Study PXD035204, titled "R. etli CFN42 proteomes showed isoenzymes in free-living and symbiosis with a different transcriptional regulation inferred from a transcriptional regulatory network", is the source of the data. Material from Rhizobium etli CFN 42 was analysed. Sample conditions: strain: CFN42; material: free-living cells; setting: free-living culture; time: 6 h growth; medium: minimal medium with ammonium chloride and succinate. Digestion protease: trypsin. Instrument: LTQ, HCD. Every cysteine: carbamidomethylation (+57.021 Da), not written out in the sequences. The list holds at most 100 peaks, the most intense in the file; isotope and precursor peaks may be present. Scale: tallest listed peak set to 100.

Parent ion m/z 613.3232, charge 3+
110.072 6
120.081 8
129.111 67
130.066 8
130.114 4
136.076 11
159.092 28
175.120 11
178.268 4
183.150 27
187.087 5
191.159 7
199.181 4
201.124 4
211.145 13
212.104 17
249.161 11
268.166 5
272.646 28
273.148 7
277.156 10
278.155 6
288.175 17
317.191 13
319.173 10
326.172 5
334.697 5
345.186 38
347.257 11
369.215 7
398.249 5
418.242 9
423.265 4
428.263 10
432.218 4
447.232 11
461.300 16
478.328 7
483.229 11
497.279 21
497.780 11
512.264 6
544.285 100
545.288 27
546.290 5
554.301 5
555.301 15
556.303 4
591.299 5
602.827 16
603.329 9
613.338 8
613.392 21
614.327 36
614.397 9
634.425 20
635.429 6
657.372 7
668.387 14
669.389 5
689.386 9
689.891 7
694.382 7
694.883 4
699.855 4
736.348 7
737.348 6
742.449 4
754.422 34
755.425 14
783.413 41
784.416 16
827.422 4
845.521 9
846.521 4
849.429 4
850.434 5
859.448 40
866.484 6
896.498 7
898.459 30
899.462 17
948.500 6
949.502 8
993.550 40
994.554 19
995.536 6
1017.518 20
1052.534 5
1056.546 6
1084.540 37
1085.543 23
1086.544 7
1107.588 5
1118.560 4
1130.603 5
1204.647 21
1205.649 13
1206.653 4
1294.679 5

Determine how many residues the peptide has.
The peptide has 18 residues.

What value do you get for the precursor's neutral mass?
Take the m/z, subtract 1.00728, multiply what remains by 3, and you get 1836.948 Da.

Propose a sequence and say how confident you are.
GLGFHPAFAWPLPGASGR [0.99]

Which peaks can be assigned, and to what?
110.072 Imm-H | 120.081 Imm-F | 159.092 Imm-W | 175.120 y1 | 268.166 int LPG | 272.646 y6++ | 273.148 y6++ 13C | 319.173 y3 | 447.232 y5 | 512.264 b5 | 544.285 y6 | 545.288 y6 13C | 546.290 y6 13C2 | 591.299 b11++ | 657.372 y7 | 754.422 y8 | 755.425 y8 13C | 827.422 b8 | 898.459 b9 | 899.462 b9 13C | 1056.546 a10 | 1084.540 b10 | 1085.543 b10 13C | 1086.544 b10 13C2 | 1294.679 b12

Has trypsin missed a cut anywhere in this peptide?
No, none.

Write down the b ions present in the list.
b5, b8, b9, b10, b11 and b12.

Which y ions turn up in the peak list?
y1, y3, y5, y6, y7 and y8.

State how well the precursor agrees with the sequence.
The calculated m/z is 613.3214, so the error is +2.9 ppm.